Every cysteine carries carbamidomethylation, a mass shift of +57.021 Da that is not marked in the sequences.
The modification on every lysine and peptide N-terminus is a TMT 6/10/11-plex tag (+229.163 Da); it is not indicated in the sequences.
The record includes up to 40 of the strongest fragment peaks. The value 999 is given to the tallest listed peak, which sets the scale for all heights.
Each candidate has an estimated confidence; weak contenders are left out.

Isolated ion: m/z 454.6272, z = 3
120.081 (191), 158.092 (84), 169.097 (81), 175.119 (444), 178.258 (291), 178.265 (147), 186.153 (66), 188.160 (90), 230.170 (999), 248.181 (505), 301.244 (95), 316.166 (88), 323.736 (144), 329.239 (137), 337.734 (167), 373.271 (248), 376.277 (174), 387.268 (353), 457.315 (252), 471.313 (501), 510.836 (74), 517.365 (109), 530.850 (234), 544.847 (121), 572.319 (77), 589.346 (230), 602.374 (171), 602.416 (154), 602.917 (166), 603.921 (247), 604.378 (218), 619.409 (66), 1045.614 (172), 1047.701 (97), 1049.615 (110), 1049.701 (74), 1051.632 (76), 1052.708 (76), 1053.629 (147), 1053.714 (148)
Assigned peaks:
230.17  intact tag
471.31  b5^2
175.12  y1
387.27  b3^2
589.35  y5
120.08  imm. F
337.73  b2^2
544.85  b6^2
316.17  PAF internal
158.09  y1-17
572.32  y5-17
Ranked matches:
- SKVPAFVR	0.99
Chemical formula: C58[13C]8H110N14[15N]2O14 | Precursor error: +0.1 ppm | Intensity explained: 42% | Bonds covered: 5 of 7 | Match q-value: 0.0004 | Protein: Phosphatidylinositol transfer protein beta isoform (Pitpnb, A0A8C2LMD0) | Position in protein: 66-73 | Observed mass: 1360.860 Da

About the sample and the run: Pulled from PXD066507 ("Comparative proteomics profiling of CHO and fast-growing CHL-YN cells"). The sample material stems from Cricetulus griseus. Proteolytic enzyme: trypsin. Acquired on Orbitrap Fusion Lumos with HCD.